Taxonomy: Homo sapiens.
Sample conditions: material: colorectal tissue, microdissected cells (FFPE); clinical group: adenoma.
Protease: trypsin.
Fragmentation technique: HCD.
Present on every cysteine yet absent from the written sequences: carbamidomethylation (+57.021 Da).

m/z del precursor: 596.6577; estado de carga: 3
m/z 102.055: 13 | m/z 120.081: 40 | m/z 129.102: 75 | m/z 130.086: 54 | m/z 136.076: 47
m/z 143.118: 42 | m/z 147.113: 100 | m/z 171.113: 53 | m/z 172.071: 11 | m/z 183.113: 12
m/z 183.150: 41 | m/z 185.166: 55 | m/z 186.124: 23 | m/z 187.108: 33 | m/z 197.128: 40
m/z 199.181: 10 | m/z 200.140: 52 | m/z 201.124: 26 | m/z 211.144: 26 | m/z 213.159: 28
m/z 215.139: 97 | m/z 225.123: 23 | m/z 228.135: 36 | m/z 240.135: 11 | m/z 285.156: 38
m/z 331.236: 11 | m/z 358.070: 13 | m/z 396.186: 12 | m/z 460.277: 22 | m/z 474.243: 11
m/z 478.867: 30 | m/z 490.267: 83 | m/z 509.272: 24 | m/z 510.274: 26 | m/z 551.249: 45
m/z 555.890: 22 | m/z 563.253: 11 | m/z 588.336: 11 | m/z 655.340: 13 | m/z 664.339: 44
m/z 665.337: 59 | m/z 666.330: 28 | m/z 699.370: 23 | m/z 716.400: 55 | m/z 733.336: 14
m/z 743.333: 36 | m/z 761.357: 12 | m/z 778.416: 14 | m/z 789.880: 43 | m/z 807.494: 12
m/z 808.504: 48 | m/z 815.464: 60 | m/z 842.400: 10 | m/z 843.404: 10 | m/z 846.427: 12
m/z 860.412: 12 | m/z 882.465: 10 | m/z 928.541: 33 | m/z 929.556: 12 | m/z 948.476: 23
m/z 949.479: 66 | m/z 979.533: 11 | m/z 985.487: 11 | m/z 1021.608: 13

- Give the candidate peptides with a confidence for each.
  LGGN[+0.9840]YGPTVLVQQEALK
Confidence: secure

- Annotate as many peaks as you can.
  147.113 [y1], 129.102 [y1-H2O], 815.464 [y7], 716.400 [y6], 130.086 [y1-NH3], 171.113 [b2], 200.140 [a3], 136.076 [imm(Y)], 143.118 [a2], 228.135 [b3], 743.333 [b8-H2O], 928.541 [y8], 699.370 [y6-NH3], 460.277 [y4], 102.055 [imm(E)], 761.357 [b8], 860.412 [b9], 331.236 [y3], 588.336 [y5], 563.253 [b6], 842.400 [b9-H2O], 843.404 [b9-NH3]

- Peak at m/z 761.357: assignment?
  The signal at m/z 761.357 corresponds to b8, namely the first 8 residues (LGGNYGPT), charge 1+.